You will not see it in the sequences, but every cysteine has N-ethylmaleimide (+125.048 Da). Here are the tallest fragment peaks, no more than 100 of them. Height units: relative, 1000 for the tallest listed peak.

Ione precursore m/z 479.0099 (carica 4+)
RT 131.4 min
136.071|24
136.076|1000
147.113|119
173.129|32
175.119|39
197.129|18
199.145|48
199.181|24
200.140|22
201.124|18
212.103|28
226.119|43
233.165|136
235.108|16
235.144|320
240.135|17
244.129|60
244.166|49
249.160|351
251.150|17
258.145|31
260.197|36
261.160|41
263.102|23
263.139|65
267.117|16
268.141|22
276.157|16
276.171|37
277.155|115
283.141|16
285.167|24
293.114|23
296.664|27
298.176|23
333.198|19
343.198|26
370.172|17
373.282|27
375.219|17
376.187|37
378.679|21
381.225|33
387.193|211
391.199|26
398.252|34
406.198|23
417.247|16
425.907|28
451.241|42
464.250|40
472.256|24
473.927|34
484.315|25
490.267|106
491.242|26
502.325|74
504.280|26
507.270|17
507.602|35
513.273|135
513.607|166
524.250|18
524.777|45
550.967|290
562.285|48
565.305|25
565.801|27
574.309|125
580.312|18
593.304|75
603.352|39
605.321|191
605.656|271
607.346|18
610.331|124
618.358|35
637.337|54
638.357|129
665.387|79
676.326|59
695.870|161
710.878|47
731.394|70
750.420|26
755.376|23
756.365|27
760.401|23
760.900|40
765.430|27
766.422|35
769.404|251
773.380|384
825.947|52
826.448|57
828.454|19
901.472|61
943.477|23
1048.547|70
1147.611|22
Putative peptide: VYLFDKVFKPNASQEK, 0.99
Calculated monoisotopic mass: 1912.0094 Da
Cleavages seen: 14 of 15
Neutral mass: 1912.010 Da
Peak assignments:
136.076 Y immonium
147.113 y1
212.103 internal PN
233.165 internal LF-28
235.108 internal FD-28
235.144 a2
244.129 internal DK
249.160 internal YL-28
258.145 y2-18
261.160 internal LF
263.102 internal FD
263.139 b2
276.157 y2
276.171 internal FK
277.155 internal YL
283.141 internal PNA
343.198 internal DKV
370.172 internal PNAS
376.187 internal LFD
378.679 y7-17^2
387.193 y7^2
391.199 internal FDK
425.907 y11^3
451.241 y8^2
464.250 y12^3
490.267 internal FDKV
491.242 y4
504.280 internal LFDK
513.273 y13^3
513.607 y13^3 13C
524.777 y9^2
550.967 y14^3
562.285 y5
565.305 y10-18^2
565.801 y10-17^2
574.309 y10^2
605.321 y15^3
605.656 y15^3 13C
638.357 y11^2
676.326 y6
695.870 y12^2
760.401 y13-18^2
760.900 y13-18^2 13C
769.404 y13^2
773.380 y7
825.947 y14^2
826.448 y14^2 13C
901.472 y8
1048.547 y9
1147.611 y10
Probably mixed in: QRLPDYYEIIK, 3+, precursor 479.93. Ions: y2 260.197, b2 285.167, y3 373.282, b3 398.252, y4 502.325, b5 610.331, y5 665.387, y6 828.454, y7 943.477

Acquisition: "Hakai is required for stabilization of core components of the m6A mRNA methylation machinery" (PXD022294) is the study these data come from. The sample was prepared from Drosophila melanogaster. The sample: strain: S2R+; material: cells; genotype: control knockdown (lacZ dsRNA). The protease here was trypsin. MS instrument: Q Exactive Plus | fragmentation: HCD.